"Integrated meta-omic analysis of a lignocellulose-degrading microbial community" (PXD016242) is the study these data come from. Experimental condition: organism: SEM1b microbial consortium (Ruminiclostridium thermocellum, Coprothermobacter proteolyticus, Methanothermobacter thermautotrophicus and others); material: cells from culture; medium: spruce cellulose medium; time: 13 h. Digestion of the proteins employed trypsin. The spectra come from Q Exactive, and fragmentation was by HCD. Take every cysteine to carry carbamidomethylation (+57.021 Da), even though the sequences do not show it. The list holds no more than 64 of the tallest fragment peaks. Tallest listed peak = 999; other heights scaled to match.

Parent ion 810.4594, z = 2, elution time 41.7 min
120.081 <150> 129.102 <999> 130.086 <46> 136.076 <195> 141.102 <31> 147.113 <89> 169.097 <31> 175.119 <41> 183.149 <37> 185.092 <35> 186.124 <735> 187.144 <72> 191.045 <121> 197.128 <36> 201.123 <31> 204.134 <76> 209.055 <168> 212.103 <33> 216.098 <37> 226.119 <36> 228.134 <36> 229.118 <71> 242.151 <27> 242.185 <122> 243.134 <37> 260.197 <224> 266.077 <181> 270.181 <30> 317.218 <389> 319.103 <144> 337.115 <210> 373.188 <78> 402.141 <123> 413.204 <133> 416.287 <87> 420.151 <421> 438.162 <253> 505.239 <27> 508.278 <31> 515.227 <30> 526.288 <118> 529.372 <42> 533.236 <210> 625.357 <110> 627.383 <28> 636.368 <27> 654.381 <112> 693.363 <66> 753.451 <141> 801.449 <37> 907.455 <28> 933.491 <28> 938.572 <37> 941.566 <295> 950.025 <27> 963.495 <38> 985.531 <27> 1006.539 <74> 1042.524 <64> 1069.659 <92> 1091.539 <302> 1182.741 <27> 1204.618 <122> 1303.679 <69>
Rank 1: EGGATLKPSIDLVGKI plus a sodium ion in place of a proton (+21.982 Da), site not determined
Conf.: highly likely
Source protein: Alkyl hydroperoxide reductase C (Cthe_1965, A3DGV4); Protein positions: 172-187
Labelled peaks:
ion	m/z
int GK	186.12
b5-H2O	420.15
y3	317.22
b11	1091.54
y9	941.57
b5	438.16
y2	260.20
b4	337.12
b6-H2O	533.24
b3	266.08
b2	209.06
b4-H2O	319.10
int PSID	413.20
y2-H2O	242.19
b12	1204.62
b2-H2O	191.05
int PSIDL	526.29
int PSIDLV	625.36
y10	1069.66
y4	416.29
int ID	229.12
b13	1303.68
y5	529.37
p-H2O++	801.45
int PS	185.09
int SI	201.12
int LVG	270.18
y6-NH3	627.38
y11	1182.74